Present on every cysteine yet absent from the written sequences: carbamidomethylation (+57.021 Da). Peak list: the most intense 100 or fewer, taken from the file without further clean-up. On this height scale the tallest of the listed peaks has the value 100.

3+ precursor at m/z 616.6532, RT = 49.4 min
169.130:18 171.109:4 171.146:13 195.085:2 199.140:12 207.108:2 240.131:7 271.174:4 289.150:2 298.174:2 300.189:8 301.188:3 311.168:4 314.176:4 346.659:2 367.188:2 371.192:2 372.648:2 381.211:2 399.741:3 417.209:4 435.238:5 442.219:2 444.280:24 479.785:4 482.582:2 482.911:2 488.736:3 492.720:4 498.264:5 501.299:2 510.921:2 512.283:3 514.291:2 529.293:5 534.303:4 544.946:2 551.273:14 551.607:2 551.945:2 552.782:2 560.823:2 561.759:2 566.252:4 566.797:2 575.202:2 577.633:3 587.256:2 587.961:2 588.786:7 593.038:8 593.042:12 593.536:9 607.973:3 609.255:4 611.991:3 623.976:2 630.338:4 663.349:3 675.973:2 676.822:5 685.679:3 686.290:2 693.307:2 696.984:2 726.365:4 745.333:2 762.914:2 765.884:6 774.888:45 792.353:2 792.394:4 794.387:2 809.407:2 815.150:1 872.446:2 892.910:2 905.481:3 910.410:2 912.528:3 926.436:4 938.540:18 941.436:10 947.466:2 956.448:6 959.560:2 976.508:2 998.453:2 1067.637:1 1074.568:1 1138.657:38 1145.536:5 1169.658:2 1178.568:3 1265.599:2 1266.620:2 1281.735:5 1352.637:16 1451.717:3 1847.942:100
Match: VVTPVSSSDALEEVCKK
Probability: 0.99
Lower-ranked matches: none
Theoretical neutral mass: 1846.9346 Da
Mass error: +1.7 ppm
Intensity explained: 42%
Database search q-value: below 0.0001
Protein: Phosphomannomutase/phosphoglucomutase (CPM_0370, A0A1N5SY71)
Species: Cuniculiplasma divulgatum
What each peak is: a2 (171.146), b2 (199.140), internal-VTP (298.174), b3 (300.189), internal-PVSS (371.192), y3 (435.238), y4 (534.303), y5 (663.349), y12^2+ (676.822), y13^2+ (726.365), y14-H2O^2+ (765.884), y14^2+ (774.888), y6 (792.394), b9 (872.446), y7 (905.481), y8 (976.508), y10 (1178.568), y11 (1265.599), y12 (1352.637), y13 (1451.717), prec (1847.942)

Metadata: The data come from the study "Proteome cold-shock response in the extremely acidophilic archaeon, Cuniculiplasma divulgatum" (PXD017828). Derived from Cuniculiplasma divulgatum. Experimental condition: strain: S5 (JCM 30642T); material: cells; medium: modified DSMZ medium 88. The peptides come from proteins digested with trypsin.